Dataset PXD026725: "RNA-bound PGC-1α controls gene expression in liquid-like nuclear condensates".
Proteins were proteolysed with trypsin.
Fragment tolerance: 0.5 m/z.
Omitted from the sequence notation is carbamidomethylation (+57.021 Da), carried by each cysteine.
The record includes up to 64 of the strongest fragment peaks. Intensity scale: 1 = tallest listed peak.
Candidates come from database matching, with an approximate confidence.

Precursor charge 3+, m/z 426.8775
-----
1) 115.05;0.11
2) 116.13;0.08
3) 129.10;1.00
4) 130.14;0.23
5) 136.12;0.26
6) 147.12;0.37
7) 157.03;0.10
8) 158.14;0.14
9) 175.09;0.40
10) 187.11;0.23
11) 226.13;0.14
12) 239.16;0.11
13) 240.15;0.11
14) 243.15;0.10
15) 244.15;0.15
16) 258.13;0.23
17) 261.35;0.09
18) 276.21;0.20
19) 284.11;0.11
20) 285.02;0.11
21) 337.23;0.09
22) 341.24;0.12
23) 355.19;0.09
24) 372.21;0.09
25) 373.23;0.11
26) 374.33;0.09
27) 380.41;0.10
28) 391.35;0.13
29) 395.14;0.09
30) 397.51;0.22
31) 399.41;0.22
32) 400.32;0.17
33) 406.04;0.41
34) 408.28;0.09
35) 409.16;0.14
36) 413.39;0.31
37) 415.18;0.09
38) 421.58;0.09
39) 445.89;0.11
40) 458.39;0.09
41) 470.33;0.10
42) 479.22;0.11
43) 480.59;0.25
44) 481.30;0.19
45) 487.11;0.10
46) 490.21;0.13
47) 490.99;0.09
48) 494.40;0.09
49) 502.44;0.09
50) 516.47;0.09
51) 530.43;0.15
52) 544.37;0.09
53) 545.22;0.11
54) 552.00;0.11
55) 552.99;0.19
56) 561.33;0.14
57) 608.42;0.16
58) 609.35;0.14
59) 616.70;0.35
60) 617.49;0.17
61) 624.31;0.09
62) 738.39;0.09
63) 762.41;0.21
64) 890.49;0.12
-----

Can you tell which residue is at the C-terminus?
K, that is, lysine.

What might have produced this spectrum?
1) SSTLKNQEDEK	99%

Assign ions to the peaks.
y1-H2O	129.10
b2	175.09
y1	147.12
b3-H2O or y2-H2O	258.13
y6	762.41
y2 or b3	276.21
y9 2+	552.99
y3	391.35
y7	890.49
y7 2+	445.89
b7 2+	380.41
y8 2+ or b9 2+	502.44